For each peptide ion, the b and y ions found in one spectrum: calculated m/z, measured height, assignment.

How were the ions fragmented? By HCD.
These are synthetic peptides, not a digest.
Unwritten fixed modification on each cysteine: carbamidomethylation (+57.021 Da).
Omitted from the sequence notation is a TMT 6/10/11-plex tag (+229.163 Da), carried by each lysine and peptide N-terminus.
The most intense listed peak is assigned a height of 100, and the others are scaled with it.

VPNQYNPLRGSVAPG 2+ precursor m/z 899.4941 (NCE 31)
173.092 21 y2
244.129 7 y3
329.239 100 b1
426.291 2 b2
540.334 2 b3
643.352 2 y7
656.372 7 b9(2+)
668.393 4 b4
684.883 1 b10(2+)
728.399 5 b11(2+)
735.378 6 y14(2+)
777.933 16 b12(2+)
813.452 36 b13(2+)
831.456 3 b5
853.489 8 y9
861.978 1 b14(2+)
945.499 8 b6
967.532 5 y10
1130.595 4 y11
1155.636 1 b8
1258.654 2 y12
1372.697 2 y13
1469.750 60 y14
1625.896 2 b13

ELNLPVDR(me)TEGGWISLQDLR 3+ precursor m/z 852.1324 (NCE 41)
175.119 27 y1
288.203 100 y2
359.213 25 b1
403.230 3 y3
472.297 11 b2
531.289 2 y4
586.340 37 b3
590.848 2 b8(2+)
644.373 3 y5
699.424 26 b4
705.893 3 b10(2+)
731.405 7 y6
734.404 1 b11(2+)
762.915 7 b12(2+)
772.913 10 y13(2+)
796.477 1 b5
844.489 4 y7
855.954 10 b13(2+)
895.545 3 b6
912.496 4 b14(2+)
928.487 3 y16(2+)
956.012 4 b15(2+)
985.029 1 y17(2+)
1010.572 6 b7
1030.568 1 y8
1087.589 3 y9
1098.592 2 y19(2+)
1134.097 4 b18(2+)
1144.611 9 y10
1273.654 4 y11
1374.701 5 y12
1524.822 1 b12

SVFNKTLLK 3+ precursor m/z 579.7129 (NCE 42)
317.202 74 b1
376.276 100 y1
416.271 49 b2
489.360 61 y2
517.824 28 b5(2+)
530.878 10 y5(2+)
563.339 31 b3
568.347 48 b6(2+)
587.900 20 y6(2+)
602.444 41 y3
624.889 32 b7(2+)
661.434 29 y7(2+)
677.382 29 b4
681.431 17 b8(2+)
703.492 46 y4
710.968 13 y8(2+)

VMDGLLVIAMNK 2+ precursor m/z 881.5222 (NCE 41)
329.239 69 b1
376.276 63 y1
460.279 20 b2
490.319 100 y2
575.306 86 b3
621.359 59 y3
632.328 67 b4
692.396 45 y4
717.406 46 y11(2+)
745.412 86 b5
805.480 32 y5
858.496 92 b6
904.549 17 y6
957.564 48 b7
1017.633 7 y7
1070.648 25 b8
1141.685 8 b9

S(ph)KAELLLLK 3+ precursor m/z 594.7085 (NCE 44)
376.276 100 y1
377.717 6 b2(2+)
397.169 7 b1
413.235 7 b3(2+)
477.757 27 b4(2+)
489.360 85 y2
534.299 16 b5(2+)
590.841 8 b6(2+)
602.444 62 y3
647.383 3 b7(2+)
693.478 3 y8(2+)
715.528 28 y4
828.612 14 y5
957.655 5 y6
1028.692 5 y7